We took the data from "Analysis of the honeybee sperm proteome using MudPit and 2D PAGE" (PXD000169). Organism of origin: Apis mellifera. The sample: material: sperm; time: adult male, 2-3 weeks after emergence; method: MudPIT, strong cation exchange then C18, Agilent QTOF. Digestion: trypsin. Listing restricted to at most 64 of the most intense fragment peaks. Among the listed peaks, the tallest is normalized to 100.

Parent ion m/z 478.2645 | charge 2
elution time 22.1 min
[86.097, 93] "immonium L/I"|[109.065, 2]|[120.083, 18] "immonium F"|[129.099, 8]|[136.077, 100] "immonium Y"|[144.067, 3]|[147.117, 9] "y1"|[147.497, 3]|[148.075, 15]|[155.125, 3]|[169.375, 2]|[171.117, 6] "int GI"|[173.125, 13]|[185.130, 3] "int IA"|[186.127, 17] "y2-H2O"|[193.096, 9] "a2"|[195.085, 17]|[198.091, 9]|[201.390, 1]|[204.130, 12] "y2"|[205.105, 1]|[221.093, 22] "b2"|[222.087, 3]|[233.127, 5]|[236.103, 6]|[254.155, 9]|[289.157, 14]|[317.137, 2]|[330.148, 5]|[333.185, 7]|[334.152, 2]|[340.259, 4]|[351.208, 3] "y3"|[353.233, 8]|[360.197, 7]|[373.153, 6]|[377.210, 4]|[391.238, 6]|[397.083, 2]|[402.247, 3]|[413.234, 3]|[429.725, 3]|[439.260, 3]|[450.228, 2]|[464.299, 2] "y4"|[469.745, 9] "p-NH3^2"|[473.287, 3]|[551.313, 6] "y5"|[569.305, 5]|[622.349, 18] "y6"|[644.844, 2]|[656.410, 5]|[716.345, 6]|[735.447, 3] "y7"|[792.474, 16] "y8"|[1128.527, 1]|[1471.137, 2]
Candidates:
1) YGIASLFGK [99%]
Elemental formula: C46H70N10O12 | Error: -3.2 ppm | Explained intensity: 63% | Cleavages seen: 8 of 8 | Protein match: Uncharacterized protein LOC409180 isoform X1 (LOC409180, A0A7M7IMH5) | Species: Apis mellifera | Precursor neutral mass: 954.514 Da | Cleavage: one end was not made by the enzyme | Stretches of unproven order: none